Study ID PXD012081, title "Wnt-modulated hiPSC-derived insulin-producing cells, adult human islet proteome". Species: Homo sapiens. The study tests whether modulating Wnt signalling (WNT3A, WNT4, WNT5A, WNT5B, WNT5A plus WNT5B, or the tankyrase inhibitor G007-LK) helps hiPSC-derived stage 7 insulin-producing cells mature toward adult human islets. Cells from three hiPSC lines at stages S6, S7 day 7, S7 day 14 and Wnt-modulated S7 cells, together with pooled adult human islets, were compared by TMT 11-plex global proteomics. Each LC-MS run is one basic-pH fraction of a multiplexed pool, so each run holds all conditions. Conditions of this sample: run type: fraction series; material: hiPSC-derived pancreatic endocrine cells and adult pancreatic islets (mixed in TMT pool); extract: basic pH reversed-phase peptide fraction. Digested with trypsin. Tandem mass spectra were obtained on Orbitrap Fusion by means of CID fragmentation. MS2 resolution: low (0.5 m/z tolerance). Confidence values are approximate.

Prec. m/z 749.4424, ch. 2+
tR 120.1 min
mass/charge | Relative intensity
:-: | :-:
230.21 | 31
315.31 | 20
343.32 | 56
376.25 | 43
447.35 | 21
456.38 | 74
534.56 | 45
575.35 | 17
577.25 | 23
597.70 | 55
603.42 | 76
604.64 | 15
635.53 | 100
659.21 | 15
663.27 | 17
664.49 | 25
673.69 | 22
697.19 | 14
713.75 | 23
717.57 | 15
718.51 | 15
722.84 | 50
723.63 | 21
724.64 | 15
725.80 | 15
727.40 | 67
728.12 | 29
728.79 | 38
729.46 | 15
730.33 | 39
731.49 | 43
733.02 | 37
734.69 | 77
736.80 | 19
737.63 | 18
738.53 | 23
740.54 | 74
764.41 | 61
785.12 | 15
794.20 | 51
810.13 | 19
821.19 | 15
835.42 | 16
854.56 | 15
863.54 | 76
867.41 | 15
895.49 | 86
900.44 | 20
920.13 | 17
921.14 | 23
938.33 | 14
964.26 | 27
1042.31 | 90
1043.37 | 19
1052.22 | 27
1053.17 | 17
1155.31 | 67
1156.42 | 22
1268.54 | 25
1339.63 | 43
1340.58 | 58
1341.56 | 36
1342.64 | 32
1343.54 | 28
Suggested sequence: [TMT6plex]-LLFMETSAK[TMT6plex], tentative; [TMT6plex]-LIFMETSAK[TMT6plex], tentative
The sequence fits with Ile and with Leu.
Measured neutral mass: 1496.870 Da
Interpreted peaks (best match): 376.25 [y1], 447.35 [y2], 534.56 [y3], 635.53 [y4], 764.41 [y5], 895.49 [y6], 1042.31 [y7], 343.32 [b1], 456.38 [b2], 603.42 [b3], 734.69 [b4], 863.54 [b5], 315.31 [a1], 575.35 [a3], 740.54 [precursor-H2O++], 1043.37 [y7 isotope]